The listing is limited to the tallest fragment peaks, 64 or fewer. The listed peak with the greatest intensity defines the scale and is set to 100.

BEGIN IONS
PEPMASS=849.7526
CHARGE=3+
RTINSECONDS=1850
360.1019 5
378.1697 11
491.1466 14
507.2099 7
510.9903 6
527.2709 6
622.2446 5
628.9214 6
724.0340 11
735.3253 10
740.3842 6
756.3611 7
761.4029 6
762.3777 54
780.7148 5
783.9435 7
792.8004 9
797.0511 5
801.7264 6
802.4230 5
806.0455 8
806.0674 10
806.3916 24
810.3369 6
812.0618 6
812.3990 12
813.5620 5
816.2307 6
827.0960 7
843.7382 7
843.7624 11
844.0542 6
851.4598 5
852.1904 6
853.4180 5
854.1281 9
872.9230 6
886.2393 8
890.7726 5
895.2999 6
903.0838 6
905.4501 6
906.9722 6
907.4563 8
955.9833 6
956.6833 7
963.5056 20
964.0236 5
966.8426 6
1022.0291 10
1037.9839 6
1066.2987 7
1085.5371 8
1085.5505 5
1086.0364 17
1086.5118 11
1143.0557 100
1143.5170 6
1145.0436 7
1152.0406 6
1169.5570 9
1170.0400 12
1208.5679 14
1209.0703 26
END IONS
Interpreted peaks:
378.1697 y3+ +DML
507.2099 y4+ +E
622.2446 y5+ +D
735.3253 y6+ +L
761.4029 b14++
906.9722 b16++ +QY
963.5056 b17++ +L
1085.5371 b19++ +DE
1143.0557 b20++ +D
1208.5679 b21++ +M
1209.0703 y21-NH3++
843.7382 precursor-H2O+++
360.1019 int DED
491.1466 int DEDM
1086.0364 b19++ 13C
Hits:
  IPVGSLKNEDTPNRQYLDEDML (fairly confident, 90%)
PTMs: none
Calculated monoisotopic mass: 2546.2323 Da
Intensity explained: 39%
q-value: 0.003
Taxon: Mus musculus

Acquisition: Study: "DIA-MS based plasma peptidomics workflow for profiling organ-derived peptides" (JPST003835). The origin of the sample is Mus musculus. Experimental condition: material: cerebellum; extract: endogenous peptide extract. The peptides were analyzed without enzymatic digestion. The instrument was timsTOF HT.